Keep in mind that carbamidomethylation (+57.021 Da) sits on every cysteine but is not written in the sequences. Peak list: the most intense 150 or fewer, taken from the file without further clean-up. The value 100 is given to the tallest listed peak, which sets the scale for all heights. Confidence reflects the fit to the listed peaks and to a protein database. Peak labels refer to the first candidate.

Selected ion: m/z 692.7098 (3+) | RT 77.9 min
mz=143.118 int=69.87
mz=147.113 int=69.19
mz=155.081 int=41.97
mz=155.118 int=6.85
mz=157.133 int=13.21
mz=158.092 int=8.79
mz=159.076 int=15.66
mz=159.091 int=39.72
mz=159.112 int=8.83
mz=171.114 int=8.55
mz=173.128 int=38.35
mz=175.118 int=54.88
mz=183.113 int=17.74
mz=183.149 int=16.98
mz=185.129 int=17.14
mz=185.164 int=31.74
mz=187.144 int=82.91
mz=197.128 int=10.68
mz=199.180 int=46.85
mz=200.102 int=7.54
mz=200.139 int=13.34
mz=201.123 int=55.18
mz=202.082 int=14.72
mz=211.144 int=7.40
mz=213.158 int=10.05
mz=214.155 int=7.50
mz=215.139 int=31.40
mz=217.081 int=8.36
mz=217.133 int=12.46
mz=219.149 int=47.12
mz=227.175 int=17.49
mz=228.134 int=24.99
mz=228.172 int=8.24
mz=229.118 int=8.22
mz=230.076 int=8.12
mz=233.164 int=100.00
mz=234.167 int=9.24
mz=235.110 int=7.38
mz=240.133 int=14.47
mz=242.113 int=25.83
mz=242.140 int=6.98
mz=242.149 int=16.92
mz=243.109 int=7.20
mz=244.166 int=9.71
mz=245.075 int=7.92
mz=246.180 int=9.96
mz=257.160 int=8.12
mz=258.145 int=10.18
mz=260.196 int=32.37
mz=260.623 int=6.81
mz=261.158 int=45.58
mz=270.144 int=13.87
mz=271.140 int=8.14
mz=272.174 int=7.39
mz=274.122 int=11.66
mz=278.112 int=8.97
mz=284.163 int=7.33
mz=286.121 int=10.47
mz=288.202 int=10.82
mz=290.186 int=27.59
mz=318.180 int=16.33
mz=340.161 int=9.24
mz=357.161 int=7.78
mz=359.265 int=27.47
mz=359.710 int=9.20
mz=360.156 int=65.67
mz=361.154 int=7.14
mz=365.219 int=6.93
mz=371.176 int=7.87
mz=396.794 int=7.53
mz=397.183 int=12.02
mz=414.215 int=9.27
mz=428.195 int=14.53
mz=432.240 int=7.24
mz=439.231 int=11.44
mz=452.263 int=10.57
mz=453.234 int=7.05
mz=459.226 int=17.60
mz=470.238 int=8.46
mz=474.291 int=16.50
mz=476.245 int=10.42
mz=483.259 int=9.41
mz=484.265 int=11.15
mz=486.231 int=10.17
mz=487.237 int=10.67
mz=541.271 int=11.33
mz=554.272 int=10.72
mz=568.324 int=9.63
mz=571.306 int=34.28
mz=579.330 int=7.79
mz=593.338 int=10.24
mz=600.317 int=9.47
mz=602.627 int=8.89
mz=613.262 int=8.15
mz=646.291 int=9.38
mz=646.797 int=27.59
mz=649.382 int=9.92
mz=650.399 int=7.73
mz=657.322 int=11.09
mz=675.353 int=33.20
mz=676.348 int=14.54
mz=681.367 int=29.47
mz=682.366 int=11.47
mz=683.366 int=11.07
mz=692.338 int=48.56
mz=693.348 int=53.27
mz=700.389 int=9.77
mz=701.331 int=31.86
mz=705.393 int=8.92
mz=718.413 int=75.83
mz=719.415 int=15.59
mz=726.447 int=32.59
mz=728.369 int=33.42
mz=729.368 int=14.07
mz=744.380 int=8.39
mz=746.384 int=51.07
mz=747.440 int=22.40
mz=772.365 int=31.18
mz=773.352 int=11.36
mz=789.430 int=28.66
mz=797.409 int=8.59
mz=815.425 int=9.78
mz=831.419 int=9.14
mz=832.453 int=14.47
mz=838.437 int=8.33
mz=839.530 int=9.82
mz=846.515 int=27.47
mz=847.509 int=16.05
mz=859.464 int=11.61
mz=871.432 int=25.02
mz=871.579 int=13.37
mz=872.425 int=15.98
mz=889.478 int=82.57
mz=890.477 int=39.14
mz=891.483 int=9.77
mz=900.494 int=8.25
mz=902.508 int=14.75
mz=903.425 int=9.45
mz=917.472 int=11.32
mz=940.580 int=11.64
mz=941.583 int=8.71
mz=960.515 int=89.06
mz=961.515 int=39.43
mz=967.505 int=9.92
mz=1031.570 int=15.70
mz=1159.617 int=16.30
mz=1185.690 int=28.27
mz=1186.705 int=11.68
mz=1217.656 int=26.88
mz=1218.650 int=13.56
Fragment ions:
ion	m/z
y1 +K	147.11
y2 +L	260.20
y3 +V	359.27
y4 +D	474.29
y6 +PF	718.41
y6^2	359.71
y7 +N	832.45
y8 +G	889.48
y9 +A	960.52
y12 +GSI	1217.66
b2 +FL	261.16
b5 +AGS	476.25
b9	746.38
b10 +I	859.46
y7-NH3	815.43
b7-H2O	600.32
b9-H2O	728.37
a2	233.16
int AAG	200.10
int IGS-H2O	240.13
int LAG	242.15
int AGN	243.11
int IGS	258.15
int AAGA	271.14
int AGNP	340.16
int PFD	360.16
int PFDV	459.23
a2 M+1	234.17
y6 M+1	719.42
b9-H2O M+1	729.37
y8 M+1	890.48
y8 M+2	891.48
y9 M+1	961.52
y12 M+1	1218.65
Top candidate: FLAGSAAGAIGSIAGNPFDVLK, probability 0.99
Mods: none; Calculated monoisotopic mass: 2075.1051 Da; Intensity explained: 34%; Backbone bonds with an ion: 12 of 21; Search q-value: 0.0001; Neutral mass: 2075.108 Da; Stretches of unproven order: F1-L2, A3-S5, A6-A9, G11-I13, P17-F18

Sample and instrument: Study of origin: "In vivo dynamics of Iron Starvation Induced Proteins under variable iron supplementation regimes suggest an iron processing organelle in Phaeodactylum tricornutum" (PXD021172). The biological material was derived from Phaeodactylum tricornutum. Sample conditions: material: cells. Proteins were proteolysed with trypsin. The spectra were recorded on Q Exactive Plus.